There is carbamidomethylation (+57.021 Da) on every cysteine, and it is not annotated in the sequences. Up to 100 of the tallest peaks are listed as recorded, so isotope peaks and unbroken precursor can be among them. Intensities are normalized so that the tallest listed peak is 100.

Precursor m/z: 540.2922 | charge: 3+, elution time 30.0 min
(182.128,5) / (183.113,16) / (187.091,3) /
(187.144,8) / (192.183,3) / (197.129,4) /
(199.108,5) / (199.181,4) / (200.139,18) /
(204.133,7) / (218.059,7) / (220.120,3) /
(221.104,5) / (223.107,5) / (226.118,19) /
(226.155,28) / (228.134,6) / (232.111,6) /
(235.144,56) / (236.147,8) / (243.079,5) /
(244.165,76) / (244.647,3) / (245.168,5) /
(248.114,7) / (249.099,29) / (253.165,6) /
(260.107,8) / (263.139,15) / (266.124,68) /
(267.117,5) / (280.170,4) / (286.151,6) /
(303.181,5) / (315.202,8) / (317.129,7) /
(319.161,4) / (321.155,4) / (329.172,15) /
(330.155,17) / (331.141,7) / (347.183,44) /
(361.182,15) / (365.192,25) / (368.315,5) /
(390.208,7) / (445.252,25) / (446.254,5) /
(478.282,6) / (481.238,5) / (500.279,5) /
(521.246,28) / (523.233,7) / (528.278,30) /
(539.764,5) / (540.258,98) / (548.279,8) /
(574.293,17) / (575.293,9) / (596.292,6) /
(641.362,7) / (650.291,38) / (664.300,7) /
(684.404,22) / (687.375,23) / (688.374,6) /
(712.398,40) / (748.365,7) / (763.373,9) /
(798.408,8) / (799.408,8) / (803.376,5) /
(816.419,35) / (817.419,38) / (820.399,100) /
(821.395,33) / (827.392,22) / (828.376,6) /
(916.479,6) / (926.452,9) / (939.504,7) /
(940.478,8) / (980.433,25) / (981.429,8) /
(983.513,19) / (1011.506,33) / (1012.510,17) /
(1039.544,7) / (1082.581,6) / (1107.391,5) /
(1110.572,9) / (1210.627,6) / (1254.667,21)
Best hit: HQVPSDIREEIAPK
Confidence: good
Modified residues: none
Calculated mass: 1617.8475 Da
Bond coverage: 6 of 13
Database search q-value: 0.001
Residues the ladder does not order: H1-Q2, P4-D6, I7-E10, P13-K14
What each peak is: 244.165: y2; 266.124: b2; 347.183: b3-H2O; 528.278: IREE internal; 249.099: b2-NH3; 226.155: y2-H2O; 365.192: b3; 1254.667: y11; 315.202: y3; 248.114: b2-H2O; 664.300: b6; 596.292: b10(2+); 478.282: y8(2+); 245.168: y2 M+1
Further peaks fit a co-eluting peptide: VCGLEMSQR (2+), giving 260.107: b2; 317.129: b3; 390.208: y3; 521.246: y4; 650.291: y5; 763.373: y6; 820.399: y7; 980.433: y8

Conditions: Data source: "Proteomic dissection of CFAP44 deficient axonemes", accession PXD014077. Sample from Leishmania mexicana MHOM/GT/2001/U1103. Recorded for this sample: strain: MHOM/GT/2001/U1103 Cas9 T7; material: flagellar skeletons (axonemes) of promastigotes; genotype: parental (Cas9 T7); extract: detergent- and salt-insoluble flagellar skeleton fraction. Peptides were produced with trypsin as the protease. For these measurements the instrument was Q Exactive and fragmentation was done by HCD.